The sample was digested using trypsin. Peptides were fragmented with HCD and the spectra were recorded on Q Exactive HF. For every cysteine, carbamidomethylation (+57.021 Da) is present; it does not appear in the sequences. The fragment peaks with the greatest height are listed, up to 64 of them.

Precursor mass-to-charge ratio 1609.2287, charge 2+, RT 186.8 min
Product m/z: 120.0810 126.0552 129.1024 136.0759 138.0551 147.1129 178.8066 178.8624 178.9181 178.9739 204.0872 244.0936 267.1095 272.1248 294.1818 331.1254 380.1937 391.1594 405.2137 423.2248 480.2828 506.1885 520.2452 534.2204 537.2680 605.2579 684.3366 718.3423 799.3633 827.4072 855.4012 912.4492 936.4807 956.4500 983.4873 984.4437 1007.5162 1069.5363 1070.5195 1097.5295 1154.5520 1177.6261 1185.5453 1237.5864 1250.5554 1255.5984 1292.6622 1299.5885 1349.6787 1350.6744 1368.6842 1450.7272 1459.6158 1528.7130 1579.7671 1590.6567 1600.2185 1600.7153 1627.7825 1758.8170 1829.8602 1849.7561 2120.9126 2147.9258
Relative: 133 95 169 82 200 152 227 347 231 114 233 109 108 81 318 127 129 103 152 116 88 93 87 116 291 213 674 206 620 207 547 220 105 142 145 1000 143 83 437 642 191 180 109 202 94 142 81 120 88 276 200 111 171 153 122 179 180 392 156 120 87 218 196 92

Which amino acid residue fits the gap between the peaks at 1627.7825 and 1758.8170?
Difference 131.0345, in line with methionine (M) (residue mass 131.0405).

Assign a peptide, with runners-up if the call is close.
1. AAEFDALHEIGTICVMCNDSAIDFNEFK [0.99]

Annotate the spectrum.
120.0810 imm F
129.1024 y1-H2O
147.1129 y1
244.0936 int(NE)
267.1095 int(HE)
272.1248 b3
294.1818 y2
380.1937 int(LHE)
391.1594 int(FNE)
405.2137 y3-H2O
423.2248 y3
506.1885 int(DFNE)
520.2452 y4-NH3
534.2204 b5
537.2680 y4
605.2579 b6
684.3366 y5
718.3423 b7
799.3633 y6
827.4072 a8
855.4012 b8
912.4492 y7
956.4500 a9
983.4873 y8
984.4437 b9
1069.5363 a10
1070.5195 y9
1097.5295 b10
1154.5520 b11
1185.5453 y10
1237.5864 b12-H2O
1250.5554 y21++
1255.5984 b12
1299.5885 y11
1350.6744 b13-H2O
1368.6842 b13
1459.6158 y12
1528.7130 b14
1590.6567 y13
1600.2185 p-H2O++
1600.7153 p-NH3++
1627.7825 b15
1758.8170 b16
1849.7561 y15
2120.9126 y18
2147.9258 b19

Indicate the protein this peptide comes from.
Calcium-transporting ATPase (100302733, C7AQP4), residues 404 to 431.